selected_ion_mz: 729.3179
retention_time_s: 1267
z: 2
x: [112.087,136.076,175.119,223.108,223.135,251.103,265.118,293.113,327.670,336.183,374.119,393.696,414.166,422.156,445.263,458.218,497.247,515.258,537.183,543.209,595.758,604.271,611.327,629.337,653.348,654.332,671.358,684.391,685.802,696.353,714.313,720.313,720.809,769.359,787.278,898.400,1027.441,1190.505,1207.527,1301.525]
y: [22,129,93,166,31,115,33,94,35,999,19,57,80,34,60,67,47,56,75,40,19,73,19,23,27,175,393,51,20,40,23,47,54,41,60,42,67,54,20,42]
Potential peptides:
1) SYYEEDPENRR	0.99
Molecular formula: C61H88N18O24
Precursor mass error: -0.4 ppm
Matched intensity: 92%
Cleavages seen: 8 of 10
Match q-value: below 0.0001
Neutral mass: 1456.621 Da
Order not shown by the fragments: P7-E8, N9-R10
Explained peaks: imm. R-NH3 112.087 | imm. Y 136.076 | y1 175.119 | a2 223.108 | b2 251.103 | internal-YE-CO 265.118 | internal-YE 293.113 | y5-NH3++ 327.670 | y5++ 336.183 | internal-EED 374.119 | y6++ 393.696 | b3 414.166 | internal-YEE 422.156 | y3 445.263 | y7++ 458.218 | internal-PENR 497.247 | internal-YEED 537.183 | b4 543.209 | y9-NH3++ 595.758 | y9++ 604.271 | y5-H2O 653.348 | y5-NH3 654.332 | y5 671.358 | y10++ 685.802 | p-H2O++ 720.313 | p-NH3++ 720.809 | y6-NH3 769.359 | b6 787.278 | y7-NH3 898.400 | y8-NH3 1027.441 | y9-NH3 1190.505 | y9 1207.527

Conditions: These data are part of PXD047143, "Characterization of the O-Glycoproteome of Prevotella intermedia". The material is from Prevotella intermedia ATCC 25611 = DSM 20706. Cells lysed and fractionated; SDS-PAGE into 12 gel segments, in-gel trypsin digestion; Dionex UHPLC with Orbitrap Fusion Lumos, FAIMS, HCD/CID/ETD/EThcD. Recorded for this sample: strain: ATCC 25611. Proteins were subjected to digestion with trypsin. For these measurements the instrument was Orbitrap Fusion Lumos.